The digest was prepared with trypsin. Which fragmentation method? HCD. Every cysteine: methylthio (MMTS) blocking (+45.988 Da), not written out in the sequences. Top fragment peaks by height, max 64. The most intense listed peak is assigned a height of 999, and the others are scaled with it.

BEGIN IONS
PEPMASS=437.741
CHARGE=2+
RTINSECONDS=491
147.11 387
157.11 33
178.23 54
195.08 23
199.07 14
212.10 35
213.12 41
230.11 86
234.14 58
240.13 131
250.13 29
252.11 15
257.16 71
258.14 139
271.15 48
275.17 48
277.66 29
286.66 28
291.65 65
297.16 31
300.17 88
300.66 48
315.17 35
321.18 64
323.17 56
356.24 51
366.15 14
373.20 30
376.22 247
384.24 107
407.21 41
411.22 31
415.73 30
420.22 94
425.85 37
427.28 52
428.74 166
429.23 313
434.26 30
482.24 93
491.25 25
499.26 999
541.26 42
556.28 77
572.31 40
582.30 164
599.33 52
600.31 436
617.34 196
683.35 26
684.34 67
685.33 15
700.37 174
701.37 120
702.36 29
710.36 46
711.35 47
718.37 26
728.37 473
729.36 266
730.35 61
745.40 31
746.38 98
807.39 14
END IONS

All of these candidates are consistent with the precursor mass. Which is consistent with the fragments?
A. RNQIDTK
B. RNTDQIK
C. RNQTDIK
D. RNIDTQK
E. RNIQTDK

The answer is D, RNIDTQK. b and y ion matches: 4 for A, 4 for B, 4 for C, 12 for D and 6 for E.

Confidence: 0.99
What each peak is: y1 at 147.11; internal TQ-H2O at 212.10; internal TQ at 230.11; b4^2+ at 250.13; y2-H2O at 257.16; y2-NH3 at 258.14; b2 at 271.15; y2 at 275.17; b5-H2O^2+ at 291.65; b5^2+ at 300.66; a3 at 356.24; y3 at 376.22; b3 at 384.24; prec-H2O^2+ at 428.74; prec-NH3^2+ at 429.23; b4-NH3 at 482.24; y4 at 491.25; b4 at 499.26; a5 at 572.31; b5-H2O at 582.30; b5 at 600.31; a6 at 700.37; b6-H2O at 710.36; b6-NH3 at 711.35; y6 at 718.37; b6 at 728.37